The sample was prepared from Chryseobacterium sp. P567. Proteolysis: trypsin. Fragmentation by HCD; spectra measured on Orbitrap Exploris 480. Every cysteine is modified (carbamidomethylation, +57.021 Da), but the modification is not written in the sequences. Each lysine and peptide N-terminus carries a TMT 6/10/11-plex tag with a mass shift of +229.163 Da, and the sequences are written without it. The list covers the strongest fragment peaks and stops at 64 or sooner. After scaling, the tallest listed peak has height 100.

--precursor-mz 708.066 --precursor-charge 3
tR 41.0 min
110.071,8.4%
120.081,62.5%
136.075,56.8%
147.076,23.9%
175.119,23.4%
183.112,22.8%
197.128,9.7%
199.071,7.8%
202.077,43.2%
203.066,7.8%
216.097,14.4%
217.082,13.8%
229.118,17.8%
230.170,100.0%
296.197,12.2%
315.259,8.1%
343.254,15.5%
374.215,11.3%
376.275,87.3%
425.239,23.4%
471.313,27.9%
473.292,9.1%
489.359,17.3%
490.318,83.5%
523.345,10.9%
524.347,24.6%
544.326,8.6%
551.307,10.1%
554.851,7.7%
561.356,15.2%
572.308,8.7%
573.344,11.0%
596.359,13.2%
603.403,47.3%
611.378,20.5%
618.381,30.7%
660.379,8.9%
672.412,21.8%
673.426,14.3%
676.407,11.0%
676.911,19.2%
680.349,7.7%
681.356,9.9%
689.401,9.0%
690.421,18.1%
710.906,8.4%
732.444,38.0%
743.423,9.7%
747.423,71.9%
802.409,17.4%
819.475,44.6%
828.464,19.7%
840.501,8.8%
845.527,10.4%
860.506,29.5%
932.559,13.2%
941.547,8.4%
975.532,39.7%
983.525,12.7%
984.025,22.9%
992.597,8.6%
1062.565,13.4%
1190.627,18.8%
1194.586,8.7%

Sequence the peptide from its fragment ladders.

The 3+ precursor at m/z 708.066 corresponds to a neutral mass of 2121.176 Da.

Series: y; read from: C-terminus; start: water plus a proton (19.018):
y1 376.275: +357.257 = K(+229.16)
y2 490.318: +114.043 = N
y3 603.403: +113.085 = L/I
y4 732.444: +129.041 = E
y5 819.475: +87.031 = S
y6 932.559: +113.084 = L/I
Subtracting the last y ion from MH+: 1189.62 = an open gap

The b-ion series, read from the N-terminus, with a start of 1.007 (one proton):
b1 343.254: +342.247 = L/I with the terminal +229.16
b2 471.313: +128.059 = Q
b3 618.381: +147.068 = F
b4 747.423: +129.042 = E
b5 860.506: +113.083 = L/I
b6 975.532: +115.026 = D
b7 1062.565: +87.033 = S
b8 1190.627: +128.062 = Q

IQFELDSQLSEINK matches; calculated mass 2121.172 Da. Telling L from I takes more than these masses.

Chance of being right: 99%
Fragment matches: F immonium (120.081) | internal SE-H2O (199.071) | internal DS (203.066) | internal SQ (216.097) | internal SE (217.082) | internal LD (229.118) | tag ion (230.170) | a1 (315.259) | b1 (343.254) | y1 (376.275) | b2 (471.313) | y2-NH3 (473.292) | y2 (490.318) | y3 (603.403) | b3 (618.381) | y4 (732.444) | b4 (747.423) | y5 (819.475) | b5 (860.506) | y6 (932.559) | b6 (975.532) | b7 (1062.565) | b8 (1190.627)